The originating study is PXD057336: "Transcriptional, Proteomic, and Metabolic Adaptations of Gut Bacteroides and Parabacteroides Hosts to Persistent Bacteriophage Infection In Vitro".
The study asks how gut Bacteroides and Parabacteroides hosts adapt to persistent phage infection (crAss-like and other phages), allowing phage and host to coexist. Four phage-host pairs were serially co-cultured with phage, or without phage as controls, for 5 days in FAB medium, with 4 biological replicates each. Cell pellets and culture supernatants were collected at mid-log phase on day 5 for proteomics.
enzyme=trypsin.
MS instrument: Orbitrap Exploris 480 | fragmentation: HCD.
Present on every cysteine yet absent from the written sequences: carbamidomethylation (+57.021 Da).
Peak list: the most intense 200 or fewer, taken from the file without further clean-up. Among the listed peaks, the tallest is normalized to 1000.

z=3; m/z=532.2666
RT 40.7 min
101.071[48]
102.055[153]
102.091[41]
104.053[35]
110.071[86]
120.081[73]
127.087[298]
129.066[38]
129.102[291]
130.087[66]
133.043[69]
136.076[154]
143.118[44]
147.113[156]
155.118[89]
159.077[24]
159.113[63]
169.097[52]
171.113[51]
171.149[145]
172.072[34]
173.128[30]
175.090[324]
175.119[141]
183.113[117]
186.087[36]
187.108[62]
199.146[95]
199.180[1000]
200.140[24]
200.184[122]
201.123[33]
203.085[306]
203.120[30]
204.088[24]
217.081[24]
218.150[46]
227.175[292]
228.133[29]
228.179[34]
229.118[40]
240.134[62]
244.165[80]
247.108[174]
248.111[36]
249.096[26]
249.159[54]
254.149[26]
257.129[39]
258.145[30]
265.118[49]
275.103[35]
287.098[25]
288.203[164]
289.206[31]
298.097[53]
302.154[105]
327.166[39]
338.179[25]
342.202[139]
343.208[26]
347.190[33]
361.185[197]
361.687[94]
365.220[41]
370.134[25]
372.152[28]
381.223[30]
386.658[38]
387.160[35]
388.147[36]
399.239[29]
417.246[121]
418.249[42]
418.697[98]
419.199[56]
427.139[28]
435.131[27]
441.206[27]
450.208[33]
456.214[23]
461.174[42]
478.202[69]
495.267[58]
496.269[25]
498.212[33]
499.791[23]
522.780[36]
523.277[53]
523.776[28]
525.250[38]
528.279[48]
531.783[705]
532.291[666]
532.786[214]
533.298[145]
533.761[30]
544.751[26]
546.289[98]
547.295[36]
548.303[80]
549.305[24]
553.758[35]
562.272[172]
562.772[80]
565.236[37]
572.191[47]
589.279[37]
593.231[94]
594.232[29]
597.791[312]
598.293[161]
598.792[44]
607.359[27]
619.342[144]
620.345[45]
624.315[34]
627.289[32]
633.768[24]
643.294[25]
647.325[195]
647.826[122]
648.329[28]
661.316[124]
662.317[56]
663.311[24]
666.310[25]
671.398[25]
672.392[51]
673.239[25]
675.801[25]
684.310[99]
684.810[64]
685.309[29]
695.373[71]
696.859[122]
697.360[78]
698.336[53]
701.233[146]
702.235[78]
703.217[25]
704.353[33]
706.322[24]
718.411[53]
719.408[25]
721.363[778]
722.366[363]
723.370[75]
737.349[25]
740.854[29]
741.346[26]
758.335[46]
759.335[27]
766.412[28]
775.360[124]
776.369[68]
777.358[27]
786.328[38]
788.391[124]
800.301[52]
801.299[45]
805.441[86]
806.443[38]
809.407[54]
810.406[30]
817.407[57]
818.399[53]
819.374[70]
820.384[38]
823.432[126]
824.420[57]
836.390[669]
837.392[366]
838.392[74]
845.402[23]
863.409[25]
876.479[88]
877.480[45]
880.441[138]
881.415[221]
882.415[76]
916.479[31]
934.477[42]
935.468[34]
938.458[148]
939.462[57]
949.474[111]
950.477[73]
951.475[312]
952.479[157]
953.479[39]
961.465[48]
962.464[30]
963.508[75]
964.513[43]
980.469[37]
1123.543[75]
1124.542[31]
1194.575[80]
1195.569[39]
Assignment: AMVVAGQDGAYGKAEK (prob. 0.99)
Theoretical neutral mass: 1593.7821 Da | Share of listed intensity explained: 21% | Backbone bonds with an ion: 10 of 15 | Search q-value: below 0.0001 | Source protein: Alpha-2-macroglobulin (DWX27_17335, A0AAQ0LKN6) | Position in protein: 1239-1254 | Taxon: Bacteroides intestinalis | Measured neutral mass: 1593.778 Da
Assignments:
147.113,y1 +K
347.190,y3 +AE
695.373,y6 +YGK
766.412,y7 +A
823.432,y8 +G
938.458,y9 +D
1123.543,y11 +GQ
562.272,y11²⁺
1194.575,y12 +A
597.791,y12²⁺
647.325,y13²⁺ +V
696.859,y14²⁺ +V
203.085,b2 +AM
302.154,b3 +V
129.102,y1-H2O
130.087,y1-NH3
258.145,y2-H2O
525.250,y10-NH3²⁺
553.758,y11-NH3²⁺
589.279,y12-NH3²⁺
175.090,a2
228.133,int(VAG)
372.152,int(AGQD)
101.071,immonium Q
102.055,immonium E
104.053,immonium M
136.076,immonium Y
204.088,b2+i
562.772,y11²⁺+i
598.293,y12²⁺+i
598.792,y12²⁺+2i
647.826,y13²⁺+i
648.329,y13²⁺+2i
697.360,y14²⁺+i
939.462,y9+i
1124.542,y11+i
1195.569,y12+i
Apparently also in the isolation window: VSASVAGSGSIK (2+, m/z 531.79): b2 187.108, y6 548.303, y7 619.342, y8 718.411, y9 805.441, y10 876.479, b11 916.479, y11 963.508